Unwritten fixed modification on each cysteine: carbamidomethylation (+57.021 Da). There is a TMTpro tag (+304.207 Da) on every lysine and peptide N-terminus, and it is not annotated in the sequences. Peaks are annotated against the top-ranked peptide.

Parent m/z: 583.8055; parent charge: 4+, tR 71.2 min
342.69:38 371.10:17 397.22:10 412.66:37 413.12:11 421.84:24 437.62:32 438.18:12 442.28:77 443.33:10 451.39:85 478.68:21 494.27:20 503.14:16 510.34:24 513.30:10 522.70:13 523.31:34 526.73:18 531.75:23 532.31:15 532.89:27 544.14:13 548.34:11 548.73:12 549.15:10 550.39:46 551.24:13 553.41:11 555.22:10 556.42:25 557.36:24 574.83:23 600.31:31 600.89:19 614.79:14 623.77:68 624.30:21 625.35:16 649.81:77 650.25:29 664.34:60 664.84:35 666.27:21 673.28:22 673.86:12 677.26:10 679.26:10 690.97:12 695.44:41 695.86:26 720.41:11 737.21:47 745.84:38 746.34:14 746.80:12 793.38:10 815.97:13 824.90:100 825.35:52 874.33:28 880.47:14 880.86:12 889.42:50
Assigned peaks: 666.27 [y5+], 737.21 [y6+], 874.33 [y7+], 664.34 [y12++], 745.84 [y13++], 824.90 [y15++], 550.39 [y15+++], 889.42 [y16++], 442.28 [b1+], 555.22 [b2+], 342.69 [b3++], 421.84 [b5++], 623.77 [b9++], 673.28 [b10++], 443.33 [b1+ isotope]
Peptide: HIEGTYGIAVLHADFNDR - confident
PTMs: only the fixed ones
Elemental formula: C98[13C]7H159N27[15N]2O31
Calculated mass: 2331.1932 Da
Precursor error: -0.1 ppm
Intensity explained: 38%
Bond coverage: 10 of 17
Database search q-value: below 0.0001
Observed mass: 2331.193 Da

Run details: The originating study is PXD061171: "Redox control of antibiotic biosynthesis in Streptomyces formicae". The sample comes from Streptomyces formicae. The sample: material: whole-cell biomass; medium: SFM agar; time: 5 days growth. Proteins were subjected to digestion with trypsin. The fragmentation method was CID, and the measurements were made on Orbitrap Eclipse. MS2 resolution: low (0.5 m/z tolerance).